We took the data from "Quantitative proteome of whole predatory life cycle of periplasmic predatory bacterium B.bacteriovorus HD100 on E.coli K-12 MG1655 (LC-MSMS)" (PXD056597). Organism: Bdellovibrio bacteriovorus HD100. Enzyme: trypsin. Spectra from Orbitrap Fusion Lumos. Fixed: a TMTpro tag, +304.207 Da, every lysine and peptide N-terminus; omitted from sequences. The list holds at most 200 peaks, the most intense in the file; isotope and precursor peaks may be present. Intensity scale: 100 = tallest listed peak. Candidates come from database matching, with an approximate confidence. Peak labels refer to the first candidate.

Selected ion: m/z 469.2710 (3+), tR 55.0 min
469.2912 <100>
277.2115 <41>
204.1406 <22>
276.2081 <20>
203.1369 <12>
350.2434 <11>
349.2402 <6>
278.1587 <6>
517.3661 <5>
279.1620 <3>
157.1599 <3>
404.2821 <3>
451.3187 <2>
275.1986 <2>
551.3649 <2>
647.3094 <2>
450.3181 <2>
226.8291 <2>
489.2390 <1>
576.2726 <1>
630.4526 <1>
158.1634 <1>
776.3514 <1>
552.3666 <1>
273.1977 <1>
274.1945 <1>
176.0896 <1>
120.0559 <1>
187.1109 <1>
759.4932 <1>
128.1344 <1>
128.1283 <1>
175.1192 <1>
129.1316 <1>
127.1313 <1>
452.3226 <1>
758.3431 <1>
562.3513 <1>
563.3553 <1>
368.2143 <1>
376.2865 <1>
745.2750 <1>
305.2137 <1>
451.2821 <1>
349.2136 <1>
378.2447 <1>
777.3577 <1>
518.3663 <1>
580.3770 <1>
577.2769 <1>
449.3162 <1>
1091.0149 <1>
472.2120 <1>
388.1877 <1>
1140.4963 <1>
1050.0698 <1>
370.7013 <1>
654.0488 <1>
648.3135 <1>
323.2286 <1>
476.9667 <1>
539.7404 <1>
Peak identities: 127.1313 = tag reporter, 128.1283 = tag reporter, 128.1344 = tag reporter, 129.1316 = tag reporter, 175.1192 = y(1), 305.2137 = intact tag, 376.2865 = a(1), 404.2821 = b(1), 472.2120 = y(4)-NH3, 489.2390 = y(4), 517.3661 = b(2), 518.3663 = b(2) isotope, 576.2726 = y(5), 577.2769 = y(5) isotope, 630.4526 = b(3), 647.3094 = y(6), 648.3135 = y(6) isotope, 758.3431 = y(7)-H2O, 759.4932 = b(4), 776.3514 = y(7), 777.3577 = y(7) isotope
Ranking:
1. VLIEASGQER (90%)
Calculated mass: 1404.7897 Da
Cleavages seen: 7 of 9
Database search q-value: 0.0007
Protein: BLUF domain-containing protein (Bd0763, Q6MPS8)
Species: Bdellovibrio bacteriovorus
Observed mass: 1404.791 Da
Order taken from the database: G7-E9